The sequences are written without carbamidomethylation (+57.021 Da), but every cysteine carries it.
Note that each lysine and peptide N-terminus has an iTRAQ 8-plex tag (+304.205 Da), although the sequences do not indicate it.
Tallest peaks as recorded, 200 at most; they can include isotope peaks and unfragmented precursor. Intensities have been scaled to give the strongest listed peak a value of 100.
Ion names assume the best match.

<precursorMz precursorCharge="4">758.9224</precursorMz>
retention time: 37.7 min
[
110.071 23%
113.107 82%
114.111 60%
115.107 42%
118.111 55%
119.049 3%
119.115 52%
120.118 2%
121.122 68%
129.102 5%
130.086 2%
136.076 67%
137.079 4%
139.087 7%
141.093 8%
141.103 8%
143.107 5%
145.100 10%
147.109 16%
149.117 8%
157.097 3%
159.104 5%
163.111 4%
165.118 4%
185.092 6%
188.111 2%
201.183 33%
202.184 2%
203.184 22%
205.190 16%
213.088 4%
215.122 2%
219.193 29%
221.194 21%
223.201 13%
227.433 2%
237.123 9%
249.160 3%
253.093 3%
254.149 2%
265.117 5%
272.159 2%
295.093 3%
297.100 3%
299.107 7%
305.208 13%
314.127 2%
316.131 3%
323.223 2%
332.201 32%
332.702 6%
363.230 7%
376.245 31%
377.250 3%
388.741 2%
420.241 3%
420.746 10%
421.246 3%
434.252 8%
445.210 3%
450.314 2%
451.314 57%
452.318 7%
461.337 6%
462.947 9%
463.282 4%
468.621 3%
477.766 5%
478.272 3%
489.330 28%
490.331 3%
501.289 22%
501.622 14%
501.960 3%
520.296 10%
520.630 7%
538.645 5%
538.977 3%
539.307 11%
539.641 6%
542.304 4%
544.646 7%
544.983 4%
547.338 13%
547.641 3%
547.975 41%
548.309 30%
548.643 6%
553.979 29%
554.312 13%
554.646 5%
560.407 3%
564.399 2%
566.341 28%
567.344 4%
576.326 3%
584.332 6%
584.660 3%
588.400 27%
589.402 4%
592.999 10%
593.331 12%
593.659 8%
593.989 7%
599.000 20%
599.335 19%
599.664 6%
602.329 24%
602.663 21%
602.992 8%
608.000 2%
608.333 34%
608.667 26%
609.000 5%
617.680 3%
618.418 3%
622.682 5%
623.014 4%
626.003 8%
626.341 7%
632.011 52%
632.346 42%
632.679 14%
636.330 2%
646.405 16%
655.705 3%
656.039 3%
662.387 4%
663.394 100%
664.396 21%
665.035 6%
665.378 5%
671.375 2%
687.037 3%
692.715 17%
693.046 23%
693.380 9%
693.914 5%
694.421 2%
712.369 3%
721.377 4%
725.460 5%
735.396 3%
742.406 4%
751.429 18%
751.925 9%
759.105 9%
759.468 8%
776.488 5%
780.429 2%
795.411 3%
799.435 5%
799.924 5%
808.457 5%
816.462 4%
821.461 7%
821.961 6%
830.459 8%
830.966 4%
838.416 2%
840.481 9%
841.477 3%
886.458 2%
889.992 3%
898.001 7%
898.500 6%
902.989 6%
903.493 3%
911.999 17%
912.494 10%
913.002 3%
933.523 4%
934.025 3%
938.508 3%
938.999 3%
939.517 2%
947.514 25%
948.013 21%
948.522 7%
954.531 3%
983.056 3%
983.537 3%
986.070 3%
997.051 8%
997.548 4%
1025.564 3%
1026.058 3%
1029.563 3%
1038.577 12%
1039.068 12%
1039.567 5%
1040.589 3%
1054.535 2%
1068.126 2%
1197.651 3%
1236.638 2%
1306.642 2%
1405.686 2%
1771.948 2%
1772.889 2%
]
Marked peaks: 110.071 (imm. H) | 113.107 (reporter ion) | 114.111 (reporter ion) | 115.107 (reporter ion) | 118.111 (reporter ion) | 119.115 (reporter ion) | 120.118 (reporter ion) | 121.122 (reporter ion) | 136.076 (imm. Y) | 137.079 (imm. Y M+1) | 185.092 (int PD-CO) | 213.088 (int PD) | 237.123 (int TY-CO) | 253.093 (int HD) | 254.149 (int AVT-H2O) | 265.117 (int TY) | 272.159 (int AVT) | 332.201 (y3²⁺) | 332.702 (y3²⁺ M+1) | 363.230 (b4²⁺) | 376.245 (b1) | 377.250 (b1 M+1) | 388.741 (y4²⁺) | 420.746 (b5²⁺) | 421.246 (b5²⁺ M+1) | 451.314 (y1) | 452.318 (y1 M+1) | 461.337 (a2) | 462.947 (b7³⁺) | 463.282 (b7³⁺ M+1) | 477.766 (b6²⁺) | 478.272 (b6²⁺ M+1) | 489.330 (b2) | 490.331 (b2 M+1) | 501.289 (b8³⁺) | 501.622 (b8³⁺ M+1) | 501.960 (b8³⁺ M+2) | 520.296 (b9³⁺) | 520.630 (b9³⁺ M+1) | 553.979 (b10³⁺) | 554.312 (b10³⁺ M+1) | 554.646 (b10³⁺ M+2) | 560.407 (a3) | 566.341 (y2) | 567.344 (y2 M+1) | 588.400 (b3) | 589.402 (b3 M+1) | 608.333 (b11³⁺) | 608.667 (b11³⁺ M+1) | 609.000 (b11³⁺ M+2) | 632.011 (b12³⁺) | 632.346 (b12³⁺ M+1) | 632.679 (b12³⁺ M+2) | 663.394 (y3) | 664.396 (y3 M+1) | 665.035 (b13³⁺) | 693.914 (b7²⁺) | 694.421 (b7²⁺ M+1) | 725.460 (b4) | 751.429 (b8²⁺) | 751.925 (b8²⁺ M+1) | 799.435 (int HDNK) | 821.461 (b10-H2O²⁺) | 821.961 (b10-H2O²⁺ M+1) | 830.459 (b10²⁺) | 830.966 (b10²⁺ M+1) | 840.481 (b5) | 841.477 (b5 M+1) | 902.989 (b11-H2O²⁺) | 903.493 (b11-H2O²⁺ M+1) | 911.999 (b11²⁺) | 912.494 (b11²⁺ M+1) | 913.002 (b11²⁺ M+2) | 938.508 (b12-H2O²⁺) | 947.514 (b12²⁺) | 948.013 (b12²⁺ M+1) | 948.522 (b12²⁺ M+2) | 954.531 (b6) | 997.051 (b13²⁺) | 997.548 (b13²⁺ M+1) | 1038.577 (b14-H2O²⁺) | 1040.589 (y6)
Best match: AIVHDNKDGTYAVTYIPDK
Probability correct: 99%
Other contenders: none in contention
Modified residues: only the fixed ones
Calculated mass: 3031.6747 Da
Share of listed intensity explained: 62%
Bonds covered: 17 of 18
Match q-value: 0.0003
Neutral mass: 3031.660 Da

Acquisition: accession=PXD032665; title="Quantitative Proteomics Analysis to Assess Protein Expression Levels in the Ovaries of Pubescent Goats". Sample from Capra hircus. Conditions of this sample: strain: Anhui white goat; material: ovary; itraq mix: prepubertal and pubertal ovaries. enzyme=trypsin. The mass spectrometer used for acquisition was Q Exactive HF.